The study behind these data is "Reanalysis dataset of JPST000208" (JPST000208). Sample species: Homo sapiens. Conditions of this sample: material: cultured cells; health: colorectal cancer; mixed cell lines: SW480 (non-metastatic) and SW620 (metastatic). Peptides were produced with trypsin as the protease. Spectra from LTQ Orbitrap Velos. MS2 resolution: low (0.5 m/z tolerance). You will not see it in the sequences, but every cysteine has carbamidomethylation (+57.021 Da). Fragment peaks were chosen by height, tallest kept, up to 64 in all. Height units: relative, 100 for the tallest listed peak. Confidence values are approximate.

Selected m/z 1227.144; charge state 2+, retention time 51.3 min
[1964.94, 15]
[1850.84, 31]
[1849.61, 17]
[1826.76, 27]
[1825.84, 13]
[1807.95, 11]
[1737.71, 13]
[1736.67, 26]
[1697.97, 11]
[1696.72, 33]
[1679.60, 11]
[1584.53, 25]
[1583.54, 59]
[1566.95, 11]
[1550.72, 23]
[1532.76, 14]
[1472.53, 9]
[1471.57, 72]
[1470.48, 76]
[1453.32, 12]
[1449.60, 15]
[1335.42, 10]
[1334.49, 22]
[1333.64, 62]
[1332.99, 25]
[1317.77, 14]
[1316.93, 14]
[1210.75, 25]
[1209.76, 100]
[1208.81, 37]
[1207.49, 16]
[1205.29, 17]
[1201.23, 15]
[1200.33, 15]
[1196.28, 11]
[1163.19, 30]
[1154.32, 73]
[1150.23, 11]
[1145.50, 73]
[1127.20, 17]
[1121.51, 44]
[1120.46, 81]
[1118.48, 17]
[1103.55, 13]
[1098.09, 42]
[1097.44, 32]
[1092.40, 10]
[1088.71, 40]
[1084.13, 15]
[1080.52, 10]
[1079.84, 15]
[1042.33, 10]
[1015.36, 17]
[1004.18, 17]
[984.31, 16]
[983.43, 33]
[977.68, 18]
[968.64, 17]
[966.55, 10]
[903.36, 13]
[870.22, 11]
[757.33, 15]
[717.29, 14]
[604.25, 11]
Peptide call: LEQEKELLHSQNTWLNTELK 0.99
Modifications: none
Share of listed intensity explained: 56%
Backbone bonds with an ion: 14 of 19
Protein match: Nucleoprotein TPR (TPR, P12270)
Protein's organism: Homo sapiens
Precursor neutral mass: 2452.273 Da
Order not fixed by the main ion series: L1-E4, N16-E18
Peak annotations:
[1964.94, 15] n/a
[1850.84, 31] n/a
[1849.61, 17] b15
[1826.76, 27] n/a
[1825.84, 13] y15
[1807.95, 11] n/a
[1737.71, 13] b14 iso1
[1736.67, 26] b14
[1697.97, 11] n/a
[1696.72, 33] y14
[1679.60, 11] n/a
[1584.53, 25] y13 iso1
[1583.54, 59] y13
[1566.95, 11] n/a
[1550.72, 23] b13
[1532.76, 14] b13-H2O
[1472.53, 9] n/a
[1471.57, 72] y12 iso1
[1470.48, 76] y12
[1453.32, 12] n/a
[1449.60, 15] b12
[1335.42, 10] n/a
[1334.49, 22] y11 iso1
[1333.64, 62] y11
[1332.99, 25] n/a
[1317.77, 14] n/a
[1316.93, 14] n/a
[1210.75, 25] n/a
[1209.76, 100] n/a
[1208.81, 37] n/a
[1207.49, 16] b10
[1205.29, 17] n/a
[1201.23, 15] n/a
[1200.33, 15] n/a
[1196.28, 11] n/a
[1163.19, 30] n/a
[1154.32, 73] b19^2
[1150.23, 11] n/a
[1145.50, 73] n/a
[1127.20, 17] n/a
[1121.51, 44] b9 iso1
[1120.46, 81] b9
[1118.48, 17] y9
[1103.55, 13] b9-NH3
[1098.09, 42] n/a
[1097.44, 32] b18^2
[1092.40, 10] a9
[1088.71, 40] n/a
[1084.13, 15] n/a
[1080.52, 10] n/a
[1079.84, 15] n/a
[1042.33, 10] n/a
[1015.36, 17] n/a
[1004.18, 17] y8
[984.31, 16] b8 iso1
[983.43, 33] b8
[977.68, 18] y16^2
[968.64, 17] n/a
[966.55, 10] b8-NH3
[903.36, 13] y7
[870.22, 11] b7
[757.33, 15] b6
[717.29, 14] y6
[604.25, 11] y5